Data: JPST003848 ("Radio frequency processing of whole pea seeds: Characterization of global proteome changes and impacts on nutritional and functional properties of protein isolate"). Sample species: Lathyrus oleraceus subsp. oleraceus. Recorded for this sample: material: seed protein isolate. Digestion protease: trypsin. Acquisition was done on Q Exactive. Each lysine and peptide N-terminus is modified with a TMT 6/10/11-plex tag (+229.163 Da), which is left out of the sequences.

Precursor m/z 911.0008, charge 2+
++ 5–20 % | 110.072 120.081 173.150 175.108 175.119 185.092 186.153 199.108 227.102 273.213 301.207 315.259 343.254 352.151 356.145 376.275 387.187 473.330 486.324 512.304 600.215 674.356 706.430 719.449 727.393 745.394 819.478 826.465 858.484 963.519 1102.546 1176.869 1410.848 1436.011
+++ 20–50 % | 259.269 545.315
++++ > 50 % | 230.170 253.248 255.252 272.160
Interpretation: LSDEAIEDTLEK [0.99]
Modified residues: only the fixed ones
Formula: C73[13C]8H135N15[15N]2O29
Mass error: +2.7 ppm
Source protein: Cullin-1 (KIW84_014241, A0A9D5BM60)
Ion assignments: whole tag 230.170; b(3) 545.315; y(1) 376.275; b(5) 745.394; b(4) 674.356; y(4) 719.449; b(6) 858.484; b(8) 1102.546; a(1) 315.259; b(1) 343.254; y(6) 963.519